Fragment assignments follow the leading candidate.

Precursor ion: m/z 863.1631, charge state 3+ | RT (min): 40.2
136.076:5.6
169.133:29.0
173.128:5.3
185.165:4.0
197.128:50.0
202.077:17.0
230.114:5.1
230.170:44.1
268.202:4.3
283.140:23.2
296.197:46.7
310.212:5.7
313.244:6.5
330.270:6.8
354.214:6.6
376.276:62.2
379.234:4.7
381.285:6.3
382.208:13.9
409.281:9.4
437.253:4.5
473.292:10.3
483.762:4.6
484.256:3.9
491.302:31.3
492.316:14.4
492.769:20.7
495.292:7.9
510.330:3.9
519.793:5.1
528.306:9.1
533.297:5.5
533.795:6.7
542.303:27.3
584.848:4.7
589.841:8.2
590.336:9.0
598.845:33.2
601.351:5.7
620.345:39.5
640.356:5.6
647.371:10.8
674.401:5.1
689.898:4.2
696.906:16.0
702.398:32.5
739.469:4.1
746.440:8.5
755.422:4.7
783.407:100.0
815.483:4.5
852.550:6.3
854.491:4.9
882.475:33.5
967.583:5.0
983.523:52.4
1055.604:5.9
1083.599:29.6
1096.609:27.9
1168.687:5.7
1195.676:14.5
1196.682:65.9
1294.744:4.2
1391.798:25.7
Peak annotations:
y1	376.28
y2	491.30
y3	620.35
y4	783.41
y5	882.48
y6	983.52
y7	1096.61
y8	1195.68
y9	1294.74
y10	1391.80
b2	230.11
b4	702.40
b7++	492.77
b8	1083.60
b8++	542.30
b9	1196.68
b9++	598.85
b10++	647.37
b11++	696.91
b12++	746.44
y2-H2O	473.29
b7-H2O++	483.76
b7-NH3++	484.26
b8-H2O++	533.30
b8-NH3++	533.80
b9-H2O++	589.84
b9-NH3++	590.34
a4	674.40
a8	1055.60
a9	1168.69
int(PV-CO)	169.13
int(PV)	197.13
int(PGQ)	283.14
int(PVV)	296.20
int(VLP)	310.21
int(PGQV)	382.21
int(VLPV)	409.28
int(PGQVL)	495.29
int(PVVIT)	510.33
int(QDK(+229.16))	601.35
Imm-Y	136.08
whole tag	230.17
Sequences that fit:
  TQDK(+229.16)PGQVLPVVITVYEDK(+229.16): confident, 99%
PTMs: a TMT 6/10/11-plex tag on K4 and a TMT 6/10/11-plex tag on K19
Calculated monoisotopic mass: 2586.4674 Da
Precursor error: +0.0 ppm
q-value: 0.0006

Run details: This one is from Chryseobacterium sp. P567. Recorded for this sample: strain: WX1; material: cells; time: 24 h; medium: doxycycline degradation medium. The proteins had been digested by trypsin. Instrument and fragmentation method: Orbitrap Exploris 480, HCD.